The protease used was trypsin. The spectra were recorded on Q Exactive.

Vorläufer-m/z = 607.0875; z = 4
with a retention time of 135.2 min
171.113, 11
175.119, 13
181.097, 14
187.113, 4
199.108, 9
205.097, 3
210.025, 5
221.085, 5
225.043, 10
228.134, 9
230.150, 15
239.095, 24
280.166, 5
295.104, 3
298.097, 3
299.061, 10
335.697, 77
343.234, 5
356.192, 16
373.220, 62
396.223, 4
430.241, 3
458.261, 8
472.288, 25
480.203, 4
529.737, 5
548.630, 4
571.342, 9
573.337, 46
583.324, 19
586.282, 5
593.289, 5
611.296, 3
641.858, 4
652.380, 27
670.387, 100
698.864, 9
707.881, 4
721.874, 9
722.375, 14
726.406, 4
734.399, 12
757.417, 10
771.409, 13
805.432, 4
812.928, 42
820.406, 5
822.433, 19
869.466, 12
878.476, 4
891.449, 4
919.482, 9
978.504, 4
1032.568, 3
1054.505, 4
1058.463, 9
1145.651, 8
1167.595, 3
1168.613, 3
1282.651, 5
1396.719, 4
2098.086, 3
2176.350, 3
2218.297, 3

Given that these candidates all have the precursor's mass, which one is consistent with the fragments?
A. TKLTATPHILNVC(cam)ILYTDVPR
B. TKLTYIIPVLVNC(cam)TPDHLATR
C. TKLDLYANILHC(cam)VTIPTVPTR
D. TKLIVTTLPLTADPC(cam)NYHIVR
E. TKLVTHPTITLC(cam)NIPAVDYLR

C, i.e. TKLDLYANILHC(cam)VTIPTVPTR. The matched b and y ions number 3 for A, 5 for B, 20 for C, 3 for D and 3 for E.

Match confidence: confident, 99%
Assignments:
670.387 y6
335.697 y6^2
373.220 y3
573.337 y5
812.928 b14-H2O^2
652.380 y6-H2O
472.288 y4
356.192 y3-NH3
230.150 b2
722.375 b12^2 iso1
181.097 int. PT-H2O
175.119 y1
771.409 b13^2
869.466 b15-H2O^2
734.399 b6
171.113 int. PT-CO
721.874 b12^2
571.342 b5
228.134 y4-NH3^2
919.482 b8
199.108 int. PT
458.261 b4
1145.651 b10
343.234 b3
187.113 y3^2
805.432 b7
641.858 b11^2
878.476 b15^2
298.097 int. HC(cam)
1032.568 b9